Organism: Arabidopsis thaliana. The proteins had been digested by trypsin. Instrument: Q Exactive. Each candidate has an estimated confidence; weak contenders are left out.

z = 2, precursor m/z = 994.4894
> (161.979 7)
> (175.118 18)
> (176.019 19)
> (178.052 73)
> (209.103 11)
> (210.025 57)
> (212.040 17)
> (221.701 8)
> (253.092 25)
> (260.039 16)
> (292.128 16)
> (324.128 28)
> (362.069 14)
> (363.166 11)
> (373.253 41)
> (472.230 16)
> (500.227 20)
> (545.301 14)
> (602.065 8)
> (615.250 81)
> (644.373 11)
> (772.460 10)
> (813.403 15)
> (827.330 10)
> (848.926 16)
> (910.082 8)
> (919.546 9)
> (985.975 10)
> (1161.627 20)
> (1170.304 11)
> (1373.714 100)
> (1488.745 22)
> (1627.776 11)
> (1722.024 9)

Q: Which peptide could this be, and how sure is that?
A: {"YQAHDPDNQFKVGDVVR": 0.99}

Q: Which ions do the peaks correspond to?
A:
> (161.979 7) ?
> (175.118 18) y1
> (176.019 19) ?
> (178.052 73) ?
> (209.103 11) AH internal
> (210.025 57) ?
> (212.040 17) ?
> (221.701 8) ?
> (253.092 25) HD internal
> (260.039 16) ?
> (292.128 16) b2
> (324.128 28) AHD internal
> (362.069 14) ?
> (363.166 11) b3
> (373.253 41) y3
> (472.230 16) a4
> (500.227 20) b4
> (545.301 14) y5
> (602.065 8) ?
> (615.250 81) b5
> (644.373 11) y6
> (772.460 10) y7
> (813.403 15) y14²⁺
> (827.330 10) b7
> (848.926 16) y15²⁺
> (910.082 8) ?
> (919.546 9) y8
> (985.975 10) parent-NH3²⁺
> (1161.627 20) y10
> (1170.304 11) ?
> (1373.714 100) y12
> (1488.745 22) y13
> (1627.776 11) ?
> (1722.024 9) ?

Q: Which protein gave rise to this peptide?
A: Small ribosomal subunit protein uS17c (RPS17, P16180), residues 89 to 105 (shared; other genes: 1).